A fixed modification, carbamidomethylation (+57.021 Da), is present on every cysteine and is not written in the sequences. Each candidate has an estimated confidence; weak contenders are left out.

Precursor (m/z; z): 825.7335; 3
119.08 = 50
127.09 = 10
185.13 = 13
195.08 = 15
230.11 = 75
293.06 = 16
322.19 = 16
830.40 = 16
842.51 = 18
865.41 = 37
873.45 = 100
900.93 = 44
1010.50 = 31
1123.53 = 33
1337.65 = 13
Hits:
#1 TQSSASLAASYAAQQHPQAAASYR[Label:13C(6)15N(4)] (90%)
Modified residues: a heavy SILAC label on R24
Elemental formula: C98[13C]6H161N29[15N]4O37
Precursor mass error: -1.1 ppm
Explained intensity: 71%
Backbone bonds with an ion: 7 of 23
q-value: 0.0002
Observed mass: 2474.179 Da
Residues the ladder does not order: T1-Q2, S3-L7, A9-Q14, P17-Y23
Assigned peaks: y1 +R[Label:13C(6)15N(4)] = 185.13, y8 = 873.45, y9 +H = 1010.50, y16(2+) = 865.41, y17(2+) +A = 900.93, y22(2+) = 1123.53, b2 +TQ = 230.11, b14 = 1337.65

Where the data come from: Experimental condition: organism: Homo sapiens; hepatitis C virus; strain: Huh7.5; material: cell lysate streptavidin pull-down; extract: biotinylated proteins, streptavidin enrichment, in-gel trypsin digest. Cleavage enzyme: trypsin. The instrument was Q Exactive, and the fragmentation method was HCD.